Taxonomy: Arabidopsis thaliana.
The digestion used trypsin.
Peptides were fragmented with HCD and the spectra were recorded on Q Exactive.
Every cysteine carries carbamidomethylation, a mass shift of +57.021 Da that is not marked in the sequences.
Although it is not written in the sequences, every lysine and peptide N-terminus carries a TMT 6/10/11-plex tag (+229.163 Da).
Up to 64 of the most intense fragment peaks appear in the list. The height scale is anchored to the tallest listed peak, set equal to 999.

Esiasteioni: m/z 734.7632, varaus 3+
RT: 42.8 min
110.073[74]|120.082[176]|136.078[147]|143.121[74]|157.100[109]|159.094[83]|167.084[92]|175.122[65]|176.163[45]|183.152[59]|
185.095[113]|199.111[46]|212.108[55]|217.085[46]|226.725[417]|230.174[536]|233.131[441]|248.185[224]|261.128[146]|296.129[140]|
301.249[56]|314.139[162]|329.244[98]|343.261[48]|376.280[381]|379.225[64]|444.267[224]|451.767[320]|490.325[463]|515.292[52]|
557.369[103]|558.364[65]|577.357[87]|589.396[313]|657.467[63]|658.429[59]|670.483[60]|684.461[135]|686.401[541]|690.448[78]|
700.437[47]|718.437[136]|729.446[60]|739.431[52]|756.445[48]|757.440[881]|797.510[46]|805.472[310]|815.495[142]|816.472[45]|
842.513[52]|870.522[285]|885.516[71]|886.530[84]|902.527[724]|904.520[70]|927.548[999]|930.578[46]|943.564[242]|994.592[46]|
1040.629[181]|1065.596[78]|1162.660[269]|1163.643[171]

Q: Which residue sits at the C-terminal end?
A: Lysine, K.

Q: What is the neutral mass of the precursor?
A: Taking the proton mass 1.00728 off the m/z and then multiplying by 3 gives 2201.268 Da.

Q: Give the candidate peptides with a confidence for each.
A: VDLEAIGIPYPSEVNK
Probability correct: 99%

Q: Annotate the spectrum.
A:
927.548 → b7
757.440 → b5
902.527 → y6
686.401 → b4
230.174 → whole tag
490.325 → y2
233.131 → internal-PY-CO
376.280 → y1
451.767 → y6^2
589.396 → y3
805.472 → y5
870.522 → b6
444.267 → b2
1040.629 → b8
314.139 → internal-PSE
136.078 → Imm-Y
261.128 → internal-PY
296.129 → internal-PSE-H2O
718.437 → y4
185.095 → internal-PS
157.100 → internal-PS-CO
329.244 → b1
167.084 → internal-PS-H2O
1065.596 → y7
729.446 → a5
301.249 → a1
739.431 → b5-H2O
700.437 → y4-H2O
217.085 → internal-SE

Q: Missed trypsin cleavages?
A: No missed cleavages.

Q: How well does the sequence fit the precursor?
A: Compared with the calculated m/z (734.7523), the error amounts to +14.9 ppm.

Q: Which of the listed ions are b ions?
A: b1, b2, b4, b5, b6, b7 and b8.

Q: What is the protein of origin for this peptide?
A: Disease resistance protein UNI (UNI, Q940K0), residues 267 to 282 (other genes whose proteins hold it: 11).